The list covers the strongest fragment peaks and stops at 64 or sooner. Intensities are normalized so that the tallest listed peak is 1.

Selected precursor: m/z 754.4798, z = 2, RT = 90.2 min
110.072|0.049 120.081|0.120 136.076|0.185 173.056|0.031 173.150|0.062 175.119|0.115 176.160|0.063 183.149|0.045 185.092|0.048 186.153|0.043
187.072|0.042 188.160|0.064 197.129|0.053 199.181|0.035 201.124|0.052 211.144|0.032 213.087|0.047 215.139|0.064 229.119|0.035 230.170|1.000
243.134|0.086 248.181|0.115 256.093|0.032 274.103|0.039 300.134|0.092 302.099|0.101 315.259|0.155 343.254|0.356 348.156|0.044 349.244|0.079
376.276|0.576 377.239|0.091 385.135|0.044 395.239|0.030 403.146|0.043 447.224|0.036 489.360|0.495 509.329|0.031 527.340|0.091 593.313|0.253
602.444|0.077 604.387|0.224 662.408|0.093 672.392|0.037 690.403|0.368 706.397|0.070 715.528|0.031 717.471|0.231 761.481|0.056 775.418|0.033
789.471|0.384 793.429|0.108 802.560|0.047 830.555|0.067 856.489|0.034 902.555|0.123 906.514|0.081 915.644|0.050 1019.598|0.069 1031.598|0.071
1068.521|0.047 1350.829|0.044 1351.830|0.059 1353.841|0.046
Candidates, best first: {"[TMT6plex]-FTDLSLLLK[TMT6plex]": "99%"}
Modifications: a TMT 6/10/11-plex tag on the N-terminus and a TMT 6/10/11-plex tag on K9; Error: +1.5 ppm; Bond coverage: 7 of 8; From protein: Iron-regulated ABC transporter permease protein SufD (Synpcc7942_1737, Q31MF2); Position in protein: 65-73; Protein's organism: Synechococcus elongatus; Order taken from the database: T2-D3
Marked peaks: 376.276 (y1 +K[TMT6plex]), 489.360 (y2 +L), 602.444 (y3 +L), 715.528 (y4 +L), 802.560 (y5 +S), 915.644 (y6 +L), 377.239 (b1 +[TMT6plex]-F), 593.313 (b3 +TD), 706.397 (b4 +L), 793.429 (b5 +S), 906.514 (b6 +L), 1019.598 (b7 +L), 775.418 (b5-H2O), 349.244 (a1), 120.081 (imm(F)), 230.170 (tag ion)

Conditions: Organism: Synechococcus elongatus PCC 7942 = FACHB-805. Protein pellets digested with trypsin in ammonium bicarbonate/trifluoroethanol after TCEP/iodoacetamide; C18 StageTip cleanup; TMT labelling, pooled, SepPak cleanup; nanoLC C18 125 min gradient; Q Exactive HF-X, top-10 HCD. The sample: strain: PCC 7942. The digesting enzyme was trypsin.